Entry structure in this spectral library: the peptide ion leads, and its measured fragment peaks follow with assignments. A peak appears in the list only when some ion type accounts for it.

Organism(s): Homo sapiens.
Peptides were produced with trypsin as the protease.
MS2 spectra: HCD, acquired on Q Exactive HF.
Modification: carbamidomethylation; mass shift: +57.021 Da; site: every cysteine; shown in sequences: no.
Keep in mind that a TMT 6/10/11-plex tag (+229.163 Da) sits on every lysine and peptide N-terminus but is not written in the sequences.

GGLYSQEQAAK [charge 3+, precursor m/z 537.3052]
-----
(136.0757 999) immonium Y
(230.1702 292) intact tag
(376.2755 155) y1
(429.3026 52) a3
(447.3129 95) y2
(457.2977 132) b3
(518.3500 39) y3
(577.3029 142) y8++
(620.3599 96) b4
-----
Certainty: 90%

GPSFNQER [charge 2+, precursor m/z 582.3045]
-----
(112.0873 204) immonium R-NH3
(120.0810 648) immonium F
(157.0972 75) internal PS-CO
(157.1083 50) y1-H2O
(158.0924 266) y1-NH3
(167.0815 55) internal PS-H2O
(175.1190 999) y1
(185.0919 84) internal PS
(230.1702 946) intact tag
(243.1087 133) internal NQ
(259.1967 198) a1
(287.1348 72) y2-NH3
(287.1914 368) b1
(304.1611 100) y2
(415.1935 57) y3-NH3
(432.2196 99) y3
(443.2815 231) a3
(446.2014 113) internal PSFN
(453.2649 227) b3-H2O
(471.2763 751) b3
(529.2365 150) y4-NH3
(546.2620 70) y4
(590.3503 419) a4
(600.3347 58) b4-H2O
(618.3450 432) b4
(693.3311 78) y5
(704.3919 156) a5
(732.3871 487) b5
(780.3631 142) y6
(832.4508 107) a6
(860.4463 191) b6
(877.4157 308) y7
-----
Certainty: 99%